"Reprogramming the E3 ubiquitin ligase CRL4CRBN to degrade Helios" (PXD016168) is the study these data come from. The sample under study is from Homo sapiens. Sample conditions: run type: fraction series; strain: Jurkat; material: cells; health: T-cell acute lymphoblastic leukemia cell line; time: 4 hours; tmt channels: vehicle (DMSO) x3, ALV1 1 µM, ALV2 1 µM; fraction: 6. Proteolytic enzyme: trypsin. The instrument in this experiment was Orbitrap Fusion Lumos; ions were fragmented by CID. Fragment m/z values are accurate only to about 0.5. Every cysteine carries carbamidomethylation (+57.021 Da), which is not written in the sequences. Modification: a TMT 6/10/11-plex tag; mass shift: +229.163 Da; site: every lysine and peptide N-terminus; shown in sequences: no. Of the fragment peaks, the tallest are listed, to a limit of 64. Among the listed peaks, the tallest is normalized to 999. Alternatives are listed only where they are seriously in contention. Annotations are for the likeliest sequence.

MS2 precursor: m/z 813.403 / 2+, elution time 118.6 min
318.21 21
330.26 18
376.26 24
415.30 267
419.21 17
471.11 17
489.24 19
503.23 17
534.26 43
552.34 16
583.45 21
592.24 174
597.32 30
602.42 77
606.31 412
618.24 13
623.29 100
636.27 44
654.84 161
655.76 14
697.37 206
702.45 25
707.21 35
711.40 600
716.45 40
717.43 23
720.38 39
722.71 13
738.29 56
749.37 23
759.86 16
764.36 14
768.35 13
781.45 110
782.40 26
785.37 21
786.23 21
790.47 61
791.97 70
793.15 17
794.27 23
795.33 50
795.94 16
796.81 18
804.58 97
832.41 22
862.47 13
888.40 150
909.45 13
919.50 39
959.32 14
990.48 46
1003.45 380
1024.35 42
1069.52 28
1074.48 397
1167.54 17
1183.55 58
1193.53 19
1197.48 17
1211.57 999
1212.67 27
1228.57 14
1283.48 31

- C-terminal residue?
  Tryptophan, written W.

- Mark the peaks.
    318.21 y2
  415.30 y3
  534.26 y4-H2O
  602.42 b3
  606.31 b9^2 or y5-NH3
  623.29 y5
  654.84 b10^2
  711.40 b11^2
  716.45 b4
  717.43 b4 iso1
  720.38 y6-H2O
  738.29 y6
  804.58 p-H2O^2
  888.40 b6
  1003.45 b7
  1024.35 y9
  1074.48 b8
  1183.55 a9
  1211.57 b9
  1212.67 b9 iso1
  1283.48 y11

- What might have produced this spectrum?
  - ICVNGDDAHPLW [99%]

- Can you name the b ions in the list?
  b3, b4, b6, b7, b8, b9, b10 and b11.